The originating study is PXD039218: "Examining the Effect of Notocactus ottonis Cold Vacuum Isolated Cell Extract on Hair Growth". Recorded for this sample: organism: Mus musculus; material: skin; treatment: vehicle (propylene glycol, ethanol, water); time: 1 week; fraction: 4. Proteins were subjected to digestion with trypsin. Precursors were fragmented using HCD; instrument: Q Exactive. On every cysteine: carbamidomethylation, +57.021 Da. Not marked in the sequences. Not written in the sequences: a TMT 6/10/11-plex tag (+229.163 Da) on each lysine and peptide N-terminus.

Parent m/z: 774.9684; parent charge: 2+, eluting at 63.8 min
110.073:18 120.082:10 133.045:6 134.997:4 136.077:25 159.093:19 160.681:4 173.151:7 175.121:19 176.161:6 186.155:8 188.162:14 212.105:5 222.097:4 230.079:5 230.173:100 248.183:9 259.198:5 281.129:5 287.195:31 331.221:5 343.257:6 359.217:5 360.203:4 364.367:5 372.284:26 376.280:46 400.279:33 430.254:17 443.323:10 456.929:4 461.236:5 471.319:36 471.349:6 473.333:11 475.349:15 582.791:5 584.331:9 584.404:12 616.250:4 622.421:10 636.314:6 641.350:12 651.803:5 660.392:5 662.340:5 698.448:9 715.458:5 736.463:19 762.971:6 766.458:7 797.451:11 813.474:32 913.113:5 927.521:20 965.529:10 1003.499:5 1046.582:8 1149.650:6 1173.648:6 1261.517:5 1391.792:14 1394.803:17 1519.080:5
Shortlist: {"GIALNDNFVK": "99%"}
Chemical formula: C65[13C]8H119N15[15N]2O19; Error: +9.4 ppm; Share of listed intensity explained: 56%; Cleavages seen: 9 of 9; Specificity: one end was not made by the enzyme
Assignments:
| m/z | ion |
|---|---|
| 120.082 | Imm-F |
| 230.079 | ND internal |
| 230.173 | whole tag |
| 259.198 | a1 |
| 287.195 | b1 |
| 372.284 | a2 |
| 376.280 | y1 |
| 400.279 | b2 |
| 443.323 | a3 |
| 471.319 | b3 |
| 475.349 | y2 |
| 584.404 | b4 |
| 622.421 | y3 |
| 698.448 | b5 |
| 736.463 | y4 |
| 766.458 | prec-17^2 |
| 813.474 | b6 |
| 927.521 | b7 |
| 965.529 | y6 |
| 1149.650 | y8 |
| 1173.648 | b9 |